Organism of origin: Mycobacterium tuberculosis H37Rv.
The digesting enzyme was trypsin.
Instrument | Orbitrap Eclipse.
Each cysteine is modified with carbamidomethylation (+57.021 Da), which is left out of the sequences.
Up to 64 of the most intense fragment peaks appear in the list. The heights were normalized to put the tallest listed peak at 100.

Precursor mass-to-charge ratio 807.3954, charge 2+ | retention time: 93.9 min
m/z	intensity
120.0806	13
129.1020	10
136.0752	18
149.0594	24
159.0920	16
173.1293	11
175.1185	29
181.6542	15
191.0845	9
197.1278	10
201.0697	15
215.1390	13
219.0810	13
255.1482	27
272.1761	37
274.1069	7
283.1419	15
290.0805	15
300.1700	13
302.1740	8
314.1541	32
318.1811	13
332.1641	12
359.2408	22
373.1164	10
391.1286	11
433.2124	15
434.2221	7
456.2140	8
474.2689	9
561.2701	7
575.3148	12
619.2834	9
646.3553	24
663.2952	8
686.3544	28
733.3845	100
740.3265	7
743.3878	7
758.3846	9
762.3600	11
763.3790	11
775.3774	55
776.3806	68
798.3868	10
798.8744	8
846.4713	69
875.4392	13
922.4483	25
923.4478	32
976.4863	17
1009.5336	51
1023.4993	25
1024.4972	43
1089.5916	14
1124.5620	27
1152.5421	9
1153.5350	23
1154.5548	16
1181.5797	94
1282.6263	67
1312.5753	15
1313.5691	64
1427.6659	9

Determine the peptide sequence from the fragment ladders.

Precursor m/z = 807.3954, charge = 2+, neutral mass = 1612.776 Da.

We read the y series from the C-terminus, starting from water plus a proton (19.018):
y1 175.1185: +156.1007 = R
y3 359.2408: +184.1223 = possibly A + L/I
y4 474.2689: +115.0281 = D
y5 575.3148: +101.0459 = T
y6 646.3553: +71.0405 = A
y7 733.3845: +87.0292 = S
y8 846.4713: +113.0868 = L/I
y9 1009.5336: +163.0623 = Y
y10 1124.5620: +115.0284 = D
y11 1181.5797: +57.0177 = G
y12 1282.6263: +101.0466 = T
Mass difference, last y ion to MH+: 331.16 = an unassigned stretch

Stepping through the b ions from the N-terminus, beginning from a proton (1.007):
b2 219.0810: +218.0737 = possibly A + M(+15.99), or M + S
b3 332.1641: +113.0831 = L/I
b4 433.2124: +101.0483 = T

Partial sequence: [gap 218.0737]LTGDYLSATD[gap 184.1223]R. Read L as L or I.

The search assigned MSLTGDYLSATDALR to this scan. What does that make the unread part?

218.0737 = MS (calculated 218.073)
184.1223 = AL (calculated 184.121)
Calculated mass 1612.777 Da; observed 1612.776 Da.

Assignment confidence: near certain
Marked peaks: imm(Y) 136.0752, y1 175.1185, a2 191.0845, internal-LT-18 197.1278, b2-18 201.0697, internal-LT 215.1390, b2 219.0810, internal-SLT 302.1740, b3-18 314.1541, b3 332.1641, y3 359.2408, b4 433.2124, y4 474.2689, y5 575.3148, y6 646.3553, y7 733.3845, prec-18^2+ 798.3868, prec-17^2+ 798.8744, y8 846.4713, y9 1009.5336, y10 1124.5620, y11 1181.5797, y12 1282.6263
Another precursor seems to contribute: WLCETFPTCLER/2 at m/z 806.37, with b2 300.1700, y6 775.3774, y7 922.4483, y8 1023.4993, y9 1152.5421, y10 1312.5753